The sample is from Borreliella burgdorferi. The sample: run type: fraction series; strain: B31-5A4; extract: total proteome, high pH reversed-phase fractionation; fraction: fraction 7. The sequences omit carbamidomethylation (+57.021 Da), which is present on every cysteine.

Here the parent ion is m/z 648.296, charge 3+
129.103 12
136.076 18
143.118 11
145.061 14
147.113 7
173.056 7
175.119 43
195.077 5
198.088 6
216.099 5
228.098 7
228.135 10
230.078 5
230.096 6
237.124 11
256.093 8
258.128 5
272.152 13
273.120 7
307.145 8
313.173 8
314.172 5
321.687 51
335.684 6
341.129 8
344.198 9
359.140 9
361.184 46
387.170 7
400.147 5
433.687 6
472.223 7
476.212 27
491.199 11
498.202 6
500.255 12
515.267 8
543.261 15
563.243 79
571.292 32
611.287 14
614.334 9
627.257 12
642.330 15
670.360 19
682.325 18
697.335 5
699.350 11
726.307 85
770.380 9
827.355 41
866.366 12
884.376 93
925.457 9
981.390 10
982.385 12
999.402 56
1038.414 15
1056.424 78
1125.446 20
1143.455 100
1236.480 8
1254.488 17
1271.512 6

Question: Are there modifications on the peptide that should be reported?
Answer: Yes. Modification list: deamidation on N10.

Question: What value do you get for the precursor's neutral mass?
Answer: (m/z − 1.00728) × 3 = 1941.866 Da.

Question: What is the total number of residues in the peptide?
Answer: The peptide is 18 residues long.

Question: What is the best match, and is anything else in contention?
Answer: MKELAVQSGN[+0.9840]GTYSDADR - 0.90

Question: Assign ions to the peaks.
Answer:
136.076	Imm-Y
145.061	internal SG
173.056	internal GN[+0.9840]
175.119	y1
198.088	internal QS-H2O
216.099	internal QS
228.135	internal VQ
230.078	internal GN[+0.9840]G
230.096	y4-NH3^2
273.120	y2-NH3
314.172	internal ELA
361.184	y3
433.687	y8-H2O^2
476.212	y4
491.199	y9-H2O^2
563.243	y5
627.257	y12-H2O^2
726.307	y6
827.355	y7
866.366	y8-H2O
884.376	y8
981.390	y9-H2O
982.385	y9-NH3
999.402	y9
1038.414	y10-H2O
1056.424	y10
1125.446	y11-H2O
1143.455	y11
1254.488	y12-NH3
1271.512	y12